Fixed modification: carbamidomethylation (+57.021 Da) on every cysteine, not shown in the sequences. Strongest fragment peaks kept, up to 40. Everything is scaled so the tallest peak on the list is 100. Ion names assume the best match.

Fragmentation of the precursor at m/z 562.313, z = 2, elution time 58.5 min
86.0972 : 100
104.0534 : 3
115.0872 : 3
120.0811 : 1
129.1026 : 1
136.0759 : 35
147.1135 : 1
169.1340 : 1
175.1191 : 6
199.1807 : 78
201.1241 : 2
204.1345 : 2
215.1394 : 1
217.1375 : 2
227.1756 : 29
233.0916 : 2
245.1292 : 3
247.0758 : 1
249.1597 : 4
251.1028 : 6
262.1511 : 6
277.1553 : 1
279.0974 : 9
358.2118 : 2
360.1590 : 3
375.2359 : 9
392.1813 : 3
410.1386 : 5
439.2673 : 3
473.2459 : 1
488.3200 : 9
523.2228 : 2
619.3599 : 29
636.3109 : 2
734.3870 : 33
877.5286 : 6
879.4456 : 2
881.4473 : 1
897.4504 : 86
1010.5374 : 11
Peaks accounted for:
175.1191 → y1
262.1511 → y2
375.2359 → y3
488.3200 → y4
619.3599 → y5
734.3870 → y6
897.4504 → y7
1010.5374 → y8
227.1756 → b2
636.3109 → b5
358.2118 → y3-NH3
879.4456 → y7-H2O
199.1807 → a2
201.1241 → LS internal
217.1375 → ML-CO internal
245.1292 → ML internal
247.0758 → DM internal
249.1597 → LY-CO internal
251.1028 → YD-CO internal
277.1553 → LY internal
279.0974 → YD internal
360.1590 → DML internal
392.1813 → LYD internal
410.1386 → YDM internal
473.2459 → DMLL internal
523.2228 → LYDM internal
86.0972 → imm(L/I)
104.0534 → imm(M)
136.0759 → imm(Y)
Interpretation: LLYDMLLSR
Confidence in the match: 0.99
Explained intensity: 95%
Cleavages seen: 8 of 8
Taxon: Photorhabdus laumondii
Order taken from the database: none

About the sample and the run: Biological source: Photorhabdus laumondii. Protease used: trypsin. Spectrometer: Q Exactive.